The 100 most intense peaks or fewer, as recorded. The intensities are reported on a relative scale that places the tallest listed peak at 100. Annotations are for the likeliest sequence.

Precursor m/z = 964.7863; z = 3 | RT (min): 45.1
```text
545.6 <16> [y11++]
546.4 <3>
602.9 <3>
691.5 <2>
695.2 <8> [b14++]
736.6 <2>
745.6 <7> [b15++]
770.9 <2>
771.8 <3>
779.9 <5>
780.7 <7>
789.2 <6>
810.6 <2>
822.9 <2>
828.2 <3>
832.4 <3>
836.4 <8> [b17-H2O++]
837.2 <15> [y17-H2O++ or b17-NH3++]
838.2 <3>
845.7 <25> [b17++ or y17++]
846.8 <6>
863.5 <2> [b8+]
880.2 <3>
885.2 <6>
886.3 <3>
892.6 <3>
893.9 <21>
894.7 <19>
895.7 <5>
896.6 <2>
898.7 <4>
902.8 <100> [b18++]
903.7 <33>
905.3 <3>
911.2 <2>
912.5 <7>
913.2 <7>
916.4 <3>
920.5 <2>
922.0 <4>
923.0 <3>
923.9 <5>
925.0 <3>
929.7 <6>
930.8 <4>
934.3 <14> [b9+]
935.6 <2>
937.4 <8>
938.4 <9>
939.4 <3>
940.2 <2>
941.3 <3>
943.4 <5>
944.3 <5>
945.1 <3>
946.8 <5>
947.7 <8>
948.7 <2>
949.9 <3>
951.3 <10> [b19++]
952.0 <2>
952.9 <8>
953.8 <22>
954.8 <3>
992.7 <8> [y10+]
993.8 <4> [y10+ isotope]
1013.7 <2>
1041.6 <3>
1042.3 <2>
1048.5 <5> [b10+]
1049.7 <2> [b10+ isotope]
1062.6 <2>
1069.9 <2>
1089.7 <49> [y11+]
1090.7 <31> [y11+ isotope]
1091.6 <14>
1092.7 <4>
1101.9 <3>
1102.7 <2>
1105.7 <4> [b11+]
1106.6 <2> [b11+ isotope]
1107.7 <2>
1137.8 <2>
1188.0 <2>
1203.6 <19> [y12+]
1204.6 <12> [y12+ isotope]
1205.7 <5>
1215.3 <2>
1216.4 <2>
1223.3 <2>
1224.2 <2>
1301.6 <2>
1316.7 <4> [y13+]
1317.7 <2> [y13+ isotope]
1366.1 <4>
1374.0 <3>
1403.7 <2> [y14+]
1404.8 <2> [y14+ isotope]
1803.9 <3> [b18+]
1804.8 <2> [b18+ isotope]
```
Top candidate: LSHSGDHEANGPGETSLNPPGFATATAEK
Confidence in the match: near certain
Formula: C122H186N36O46 | Calculated mass: 2891.3322 Da | Mass error: +1.7 ppm | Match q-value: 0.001 | Organism: Mus musculus | Observed mass: 2891.337 Da | Order taken from the database: L1-E8, P12-E14, P20-K29

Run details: Sample: Mus musculus. Tissue protein extracts separated by SDS-PAGE (65 µg), gel slices digested in-gel with trypsin; phosphopeptides enriched by SCX fractionation and IMAC; LC-MS/MS on LTQ-Velos-Orbitrap. The sample: run type: fraction series; material: brain; extract: whole proteome, in-gel tryptic digest; fraction: 1. Proteolysis: trypsin. The peptide ions were fragmented by CID. MS2 resolution: low (0.5 m/z tolerance).